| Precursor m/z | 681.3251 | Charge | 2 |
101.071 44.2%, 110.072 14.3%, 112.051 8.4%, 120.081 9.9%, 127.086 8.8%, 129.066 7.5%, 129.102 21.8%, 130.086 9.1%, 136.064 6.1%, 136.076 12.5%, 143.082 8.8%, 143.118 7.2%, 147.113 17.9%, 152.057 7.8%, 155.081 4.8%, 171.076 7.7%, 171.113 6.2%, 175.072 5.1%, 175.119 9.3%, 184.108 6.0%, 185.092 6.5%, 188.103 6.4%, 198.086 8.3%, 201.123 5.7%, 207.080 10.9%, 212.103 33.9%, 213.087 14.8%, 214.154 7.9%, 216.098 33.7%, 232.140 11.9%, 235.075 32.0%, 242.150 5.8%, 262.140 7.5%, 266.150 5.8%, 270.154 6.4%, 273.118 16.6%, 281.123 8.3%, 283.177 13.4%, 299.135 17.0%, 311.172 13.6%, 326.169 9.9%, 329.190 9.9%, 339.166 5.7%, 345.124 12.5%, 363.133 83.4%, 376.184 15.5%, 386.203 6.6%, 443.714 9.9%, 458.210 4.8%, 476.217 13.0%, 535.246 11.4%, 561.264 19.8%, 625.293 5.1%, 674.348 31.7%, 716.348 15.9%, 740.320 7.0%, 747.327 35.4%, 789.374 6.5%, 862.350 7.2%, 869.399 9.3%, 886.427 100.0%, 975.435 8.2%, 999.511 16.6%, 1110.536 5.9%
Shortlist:
#1 M(ox)SQLPDLGQNDK, probability 0.99
Mods: oxidation on M1 | Calculated mass: 1360.6293 Da | Precursor mass error: +4.7 ppm | Backbone bonds with an ion: 9 of 11 | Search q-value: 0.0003 | Protein match: Histidine--tRNA ligase (hars-1, P34183) | Location: 296-307 | Measured neutral mass: 1360.636 Da | Order taken from the database: M1-S2, G8-Q9
Assignments: 147.11 y1 | 262.14 y2 | 376.18 y3 | 561.26 y5 | 674.35 y6 | 789.37 y7 | 886.43 y8 | 443.71 y8++ | 999.51 y9 | 235.08 b2 | 363.13 b3 | 476.22 b4 | 129.10 y1-H2O | 130.09 y1-NH3 | 869.40 y8-NH3 | 1110.54 y10-NH3 | 171.08 b2-CH4SO | 299.14 b3-CH4SO | 345.12 b3-H2O | 458.21 b4-H2O | 207.08 a2 | 143.12 int LG-CO | 171.11 int LG | 185.09 int PD-CO | 188.10 int SQ-CO | 198.09 int SQ-H2O | 213.09 int PD | 214.15 int QL-CO | 216.10 int SQ | 242.15 int QL | 326.17 int LPD | 625.29 int PDLGQN | 101.07 imm Q

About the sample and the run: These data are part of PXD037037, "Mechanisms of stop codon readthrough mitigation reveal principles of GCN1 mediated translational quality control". Species listed for the study: Caenorhabditis elegans and Homo sapiens. Protease: trypsin. Acquired on Q Exactive HF with HCD.